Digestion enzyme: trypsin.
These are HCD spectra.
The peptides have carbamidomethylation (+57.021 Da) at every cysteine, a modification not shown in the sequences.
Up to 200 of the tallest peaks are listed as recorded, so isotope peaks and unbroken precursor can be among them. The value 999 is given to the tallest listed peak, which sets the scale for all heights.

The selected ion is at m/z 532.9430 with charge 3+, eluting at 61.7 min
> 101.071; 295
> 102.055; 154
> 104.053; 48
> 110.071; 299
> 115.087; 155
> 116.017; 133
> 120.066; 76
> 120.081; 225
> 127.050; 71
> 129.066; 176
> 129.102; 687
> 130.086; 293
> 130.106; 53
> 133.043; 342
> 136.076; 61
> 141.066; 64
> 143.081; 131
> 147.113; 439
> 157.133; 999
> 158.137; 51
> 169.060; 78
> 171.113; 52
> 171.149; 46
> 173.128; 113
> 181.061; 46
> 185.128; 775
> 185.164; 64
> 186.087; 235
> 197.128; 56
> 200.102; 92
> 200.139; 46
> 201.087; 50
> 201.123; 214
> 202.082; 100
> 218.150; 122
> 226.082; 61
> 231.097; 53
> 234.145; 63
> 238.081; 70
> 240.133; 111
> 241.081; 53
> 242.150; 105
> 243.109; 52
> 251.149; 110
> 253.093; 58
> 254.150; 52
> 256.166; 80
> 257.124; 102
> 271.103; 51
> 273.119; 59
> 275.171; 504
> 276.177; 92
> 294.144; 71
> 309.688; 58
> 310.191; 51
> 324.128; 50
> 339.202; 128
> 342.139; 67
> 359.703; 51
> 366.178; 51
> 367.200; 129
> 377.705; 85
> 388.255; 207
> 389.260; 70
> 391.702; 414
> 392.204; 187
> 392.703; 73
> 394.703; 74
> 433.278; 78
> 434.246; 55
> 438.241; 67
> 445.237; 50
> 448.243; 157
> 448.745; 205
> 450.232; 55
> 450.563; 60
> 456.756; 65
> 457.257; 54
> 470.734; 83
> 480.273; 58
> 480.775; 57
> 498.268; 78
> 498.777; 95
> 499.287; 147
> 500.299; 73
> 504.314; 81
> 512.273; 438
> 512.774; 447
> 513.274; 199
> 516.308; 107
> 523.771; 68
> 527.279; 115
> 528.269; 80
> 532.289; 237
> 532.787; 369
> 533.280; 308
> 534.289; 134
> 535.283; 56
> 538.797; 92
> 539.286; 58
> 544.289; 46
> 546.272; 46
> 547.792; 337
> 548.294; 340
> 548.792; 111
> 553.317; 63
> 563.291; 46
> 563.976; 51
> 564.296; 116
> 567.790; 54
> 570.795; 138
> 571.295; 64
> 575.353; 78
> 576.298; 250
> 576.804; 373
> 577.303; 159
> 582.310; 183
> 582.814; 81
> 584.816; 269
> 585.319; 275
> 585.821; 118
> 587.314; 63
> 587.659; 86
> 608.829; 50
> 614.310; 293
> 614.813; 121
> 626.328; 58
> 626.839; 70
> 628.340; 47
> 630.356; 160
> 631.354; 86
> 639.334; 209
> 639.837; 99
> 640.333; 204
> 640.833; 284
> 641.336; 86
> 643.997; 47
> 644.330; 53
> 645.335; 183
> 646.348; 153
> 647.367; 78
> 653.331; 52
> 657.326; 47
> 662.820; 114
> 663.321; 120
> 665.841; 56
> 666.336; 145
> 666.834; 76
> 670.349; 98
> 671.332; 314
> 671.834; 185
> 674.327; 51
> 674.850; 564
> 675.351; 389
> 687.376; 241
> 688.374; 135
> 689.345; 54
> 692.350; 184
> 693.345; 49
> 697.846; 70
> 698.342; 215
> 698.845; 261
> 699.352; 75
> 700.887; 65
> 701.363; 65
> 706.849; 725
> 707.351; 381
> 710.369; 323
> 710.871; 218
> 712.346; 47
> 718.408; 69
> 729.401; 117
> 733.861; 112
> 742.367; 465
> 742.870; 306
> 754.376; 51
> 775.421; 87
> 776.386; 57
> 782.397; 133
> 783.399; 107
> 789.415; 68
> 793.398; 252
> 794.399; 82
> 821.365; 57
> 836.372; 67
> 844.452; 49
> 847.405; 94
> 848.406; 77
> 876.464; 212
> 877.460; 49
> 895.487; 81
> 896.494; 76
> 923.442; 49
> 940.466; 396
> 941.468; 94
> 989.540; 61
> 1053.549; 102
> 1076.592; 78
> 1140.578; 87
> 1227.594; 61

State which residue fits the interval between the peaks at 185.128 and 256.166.
Difference 71.038, in line with alanine (A) (residue mass 71.037).

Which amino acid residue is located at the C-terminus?
Lysine, written K.

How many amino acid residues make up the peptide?
14 residues in total.

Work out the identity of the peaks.
101.071 is imm Q | 104.053 is imm M | 120.081 is imm F | 129.102 is y1-H2O | 130.086 is y1-NH3 | 130.106 is y1-H2O isotope | 147.113 is y1 | 157.133 is a2 | 158.137 is a2 isotope | 185.128 is b2 | 256.166 is b3 | 257.124 is int AAN | 273.119 is int ANS | 470.734 is y7^2 | 527.279 is y8^2 | 533.280 is int FTQR | 538.797 is y9-CH4SO^2 | 564.296 is y4 | 570.795 is y9^2 | 571.295 is y9^2 isotope | 582.310 is y10-CH4SO^2 | 582.814 is y10-CH4SO^2 isotope | 614.310 is y10^2 | 614.813 is y10^2 isotope | 639.334 is y11-CH4SO^2 | 639.837 is y11-CH4SO^2 isotope | 662.820 is y11-NH3^2 | 663.321 is y11-NH3^2 isotope | 671.332 is y11^2 | 671.834 is y11^2 isotope | 674.850 is y12-CH4SO^2 | 675.351 is y12-CH4SO^2 isotope | 692.350 is y5 | 697.846 is y12-H2O^2 | 698.342 is y12-NH3^2 | 698.845 is y12-NH3^2 isotope | 699.352 is y12-NH3^2 2nd isotope | 706.849 is y12^2 | 707.351 is y12^2 isotope | 710.369 is y13-CH4SO^2 | 710.871 is y13-CH4SO^2 isotope | 729.401 is y6-CH4SO | 733.861 is y13-NH3^2 | 742.367 is y13^2 | 742.870 is y13^2 isotope | 793.398 is y6 | 794.399 is y6 isotope | 876.464 is y7-CH4SO | 877.460 is y7-CH4SO isotope | 923.442 is y7-NH3 | 940.466 is y7 | 941.468 is y7 isotope | 1053.549 is y8 | 1140.578 is y9

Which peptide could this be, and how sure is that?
{"LAANSSLFTQRNM(ox)K": "firm, 99%"}

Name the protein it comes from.
Citron Rho-interacting kinase (CIT, O14578), residues 790 to 803.